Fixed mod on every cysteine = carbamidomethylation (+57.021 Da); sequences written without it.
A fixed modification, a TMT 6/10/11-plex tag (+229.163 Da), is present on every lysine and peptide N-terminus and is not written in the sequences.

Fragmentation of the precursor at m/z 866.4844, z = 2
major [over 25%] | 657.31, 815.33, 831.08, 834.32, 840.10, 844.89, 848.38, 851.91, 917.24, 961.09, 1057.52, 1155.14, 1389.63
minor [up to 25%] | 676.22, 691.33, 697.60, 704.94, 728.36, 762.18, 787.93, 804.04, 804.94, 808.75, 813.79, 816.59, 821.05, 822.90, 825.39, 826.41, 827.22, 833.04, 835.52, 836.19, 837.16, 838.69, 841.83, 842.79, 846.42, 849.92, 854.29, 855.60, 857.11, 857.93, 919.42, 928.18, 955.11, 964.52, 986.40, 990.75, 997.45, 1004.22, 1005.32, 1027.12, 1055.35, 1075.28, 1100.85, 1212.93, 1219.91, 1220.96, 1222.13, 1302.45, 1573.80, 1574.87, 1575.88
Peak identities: 657.31 y6; 728.36 y7; 815.33 y8; 928.18 y9; 1302.45 y12; 1389.63 y13; 691.33 b4; 917.24 b6; 1004.22 b7; 1075.28 b8; 986.40 b7-18; 1057.52 b8-18; 1005.32 b7 iso1
Call: LSTCLLSAPSGIQR
Certainty: high, 99%
Formula: C71[13C]4H131N20[15N]O23S; Residues the ladder does not order: T3-C4, P9-R14

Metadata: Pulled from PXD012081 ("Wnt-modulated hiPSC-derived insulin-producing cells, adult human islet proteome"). Sample species: Homo sapiens. Recorded for this sample: run type: fraction series; material: hiPSC-derived pancreatic endocrine cells and adult pancreatic islets (mixed in TMT pool); extract: basic pH reversed-phase peptide fraction. Digest: trypsin. The mass spectrometer used was Orbitrap Fusion, with CID as the fragmentation method. Fragment tolerance: 0.5 m/z.